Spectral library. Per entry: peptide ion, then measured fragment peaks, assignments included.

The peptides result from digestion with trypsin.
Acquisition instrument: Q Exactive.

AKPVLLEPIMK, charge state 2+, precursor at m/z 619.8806
101.0710  1
104.0530  2 Imm-M
117.2050  1
120.0810  1
122.2480  1
127.6220  1
129.1020  100 y1-H2O
130.0860  2 y1-NH3
133.3550  1
139.4820  2
146.0480  2
147.1120  6 y1
153.0880  1
155.1170  3
159.0760  2
169.1330  40 internal PV-CO
183.1120  3 b2-NH3
183.1480  2 internal PI-CO
185.1650  1
187.0080  1
187.0700  1
197.1280  31 internal PV
197.2570  1
200.1390  18 b2
201.1230  1
208.3740  1
211.1440  2 internal PI
233.5940  2
247.9730  2
263.7190  2
278.1540  1 y2
281.0130  2
300.0660  1
310.2130  3 internal PVL
321.0830  2
344.4340  5
353.2180  2
370.4320  4
379.2340  1 b4-NH3
395.3020  2
399.4740  3
423.2950  4 internal PVLL
432.0890  2
439.2530  1
488.2880  27 y4
516.3110  1
520.3130  12 y9++
524.3410  1
552.3380  7 internal PVLLE
557.9210  1
599.3220  5 y5-H2O
617.3310  7 y5
649.3930  1 internal PVLLEP
730.4160  7 y6
762.4760  1
843.4990  34 y7
893.5130  2
942.5650  12 y8
1039.6180  36 y9
Confidence in the match: very high, 99%

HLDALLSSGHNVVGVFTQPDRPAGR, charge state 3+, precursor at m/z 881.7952
110.0710  79 Imm-H
120.0810  10 Imm-F
129.1020  8
130.0860  5
138.0660  6
139.5090  5
147.1120  10
175.1180  10 y1
178.1330  5
185.1280  5
187.0710  7
200.1390  7
201.1230  100
208.3960  5
209.1030  6
214.1180  10
218.1500  15
220.4740  6
223.1550  46 a2
229.1180  47
230.1130  18
233.6340  5
248.0070  5
251.1500  38 b2
300.1560  5 internal LDA
344.4720  5
344.5190  8
348.1670  9 b3-H2O
357.1770  7
366.1780  15 b3
370.5080  7
373.1340  8
387.1910  5
399.5540  7
400.2300  13 y4
413.2490  7
415.1810  32
432.1520  6
437.2130  24 b4
440.2100  6
446.2600  18
458.2220  15
468.9030  5
472.2020  7
486.2160  40
511.2500  5
522.3040  9 a5
529.2570  6
539.2870  5
540.2660  6
545.3280  5
550.2970  31 b5
556.3300  17 y5
557.2890  11
571.2520  5
573.2880  7 b11++
585.2860  21
589.2620  11
600.2950  5
602.3500  39
627.3470  5
628.3360  6
663.3810  11 b6
673.3870  25
702.3430  5
744.4230  16
759.3710  10
775.4150  14
777.3940  8
828.4040  7
845.4710  93
872.4530  20
873.4410  10
876.1200  7 precursor-NH3+++
890.4660  6
903.9690  8 y17++
938.5110  5
941.4680  5
944.5380  42
947.4840  13 y18++
968.4880  7
969.4720  10
986.4950  24
991.0000  26 y19++
1002.5380  5
1015.5760  20
1047.5450  26 y20++
1104.0850  10 y21++
1130.6040  22 y22-H2O++
1139.6021  14 y22++
1162.6200  25
1188.5970  6 y23-NH3++
1197.1200  45 y23++
1198.6010  15
1201.6429  19
1215.6140  10
1253.6710  8
1254.1530  14
1254.6310  5
1429.7490  35
Confidence in the match: very high, 99%

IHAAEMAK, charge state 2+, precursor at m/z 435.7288
101.1070  5 Imm-K
102.0550  5 Imm-E
103.8120  6
103.8190  6
104.0530  6 Imm-M
108.0060  4
108.0120  6
110.0710  61 Imm-H
112.4650  8
115.0860  6
117.1980  8
120.0800  6
122.2360  11
127.6070  10
129.1020  94 y1-H2O
130.0490  12
130.0860  38 y1-NH3
133.3480  10
136.0610  7
139.4700  13
139.4820  5
143.0800  4
146.0310  5
146.0430  8
147.1120  57 y1
152.0550  7
153.0670  6
153.0790  7
155.1170  63
160.5500  5
160.6360  8
166.0600  78
168.7660  6
173.0910  5
175.1180  6
177.0320  7
177.5300  8
178.1330  7
181.1080  6
186.9940  9
197.2360  10
197.2540  5
200.1390  15 y2-H2O
201.0860  5
208.3440  9
208.3650  6
208.9520  6
209.1030  16
210.9500  21
212.9460  7
218.1490  77 y2
220.4160  9
220.4410  9
223.1550  21 a2
226.1530  5
227.1010  6
233.5710  7
233.5960  11
234.1230  22
247.9650  13
251.1500  36 b2
263.7010  15
272.1240  5 internal AAE
280.9830  18
300.0230  20
321.0650  21
321.1070  7
338.8870  7
344.4000  24
344.4470  16
349.1900  9 y3
370.3760  11
370.4280  20
379.1850  56 y7++
398.8520  5
399.4050  6
399.4620  24
403.1620  11 internal AAEM
409.1800  9 internal HAAE
417.0300  5
426.2270  7
432.0420  19
455.2120  16
468.7960  14
478.2270  7 y4
510.4280  10
522.2640  9 b5
539.3170  6
540.2210  14
549.2650  25 y5
557.8740  6
575.2970  11
611.2550  9
620.2090  6
620.3050  100 y6
636.3320  4
654.3420  18
672.3560  30
675.1150  5
833.4430  5
Confidence in the match: very high, 99%

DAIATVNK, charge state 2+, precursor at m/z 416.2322
103.8280  2
103.8340  2
108.0270  3
112.4800  3
113.0710  1
114.0550  3
117.2130  2
117.2200  1
122.2520  1
122.2600  3
127.6300  4
129.1020  21 y1-H2O
130.0860  5 y1-NH3
133.3600  2
133.3700  3
139.4930  4
139.5040  1
141.0650  12
142.0490  3
143.1180  2
145.0970  1 internal AT-CO
146.0540  2
146.0660  4
147.1120  9 y1
153.1020  4
155.0810  2 internal AT-H2O
157.1330  20 internal AI-CO
159.0760  100 a2
160.5730  1
160.6580  2
168.7880  2
170.0450  1
173.0910  8 internal AT
173.1280  7 internal TV-CO
177.5510  1
177.5640  1
183.1120  1 internal TV-H2O
185.1280  13 internal AI
187.0300  3
187.0710  58 b2
197.2720  4
201.1220  5 internal TV
208.3790  4
209.0910  2
214.1190  4 internal VN
220.4530  3
220.4750  2
226.1180  10
233.6070  2
233.6310  5
243.1460  4 y2-H2O
244.1290  8 y2-NH3
247.9960  5
254.1500  8
261.1560  16 y2
263.7320  4
272.1620  2 a3
281.0140  3
281.0470  2
300.0520  2
300.0880  6
300.1550  2 b3
314.2340  1
321.1270  9
343.1990  1 y3-NH3
344.4400  2
344.4650  12
344.5110  1
360.2240  12 y3
370.4390  5
370.4920  6
371.1900  1 b4
386.2040  4 internal ATVN
387.1900  3
399.4690  2
399.5240  9
432.1080  7
432.1950  1
444.2460  1 y4-NH3
461.2700  33 y4
468.8480  4
471.2520  2
490.7950  1
510.4870  2
510.5640  3
514.2980  11 y5-H2O
515.2930  5
532.3070  82 y5
533.2330  1
558.0120  3
612.3940  3
627.3800  2 y6-H2O
628.3710  2 y6-NH3
642.3120  1
645.3930  20 y6
668.7660  1
675.1440  2
738.4760  1
748.0540  1
748.1760  1
Confidence in the match: very high, 99%